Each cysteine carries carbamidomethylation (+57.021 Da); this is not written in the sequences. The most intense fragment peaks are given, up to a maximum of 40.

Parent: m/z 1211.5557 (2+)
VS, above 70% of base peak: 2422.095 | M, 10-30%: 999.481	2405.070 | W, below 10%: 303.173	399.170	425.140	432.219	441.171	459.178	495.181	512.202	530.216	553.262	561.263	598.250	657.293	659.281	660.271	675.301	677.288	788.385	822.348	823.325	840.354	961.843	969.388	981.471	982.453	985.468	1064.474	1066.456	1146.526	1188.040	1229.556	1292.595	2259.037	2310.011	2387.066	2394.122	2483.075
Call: no reliable match
Precursor neutral mass: 2421.097 Da

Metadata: Sample origin: Homo sapiens. The study asks how hypoxia promotes glycolysis beyond HIF-1-driven transcription of glycolytic enzymes. Rate-limiting glycolytic enzymes were immunoprecipitated from Caco-2 intestinal epithelial cells kept in normoxia or hypoxia (1% O2), and their interactomes were analysed by mass spectrometry. The sample: strain: Caco-2; material: cells. Digestion protease: trypsin. Analysis was carried out on Q Exactive. Fragments with a clear isotope pattern were recalculated as singly charged ions.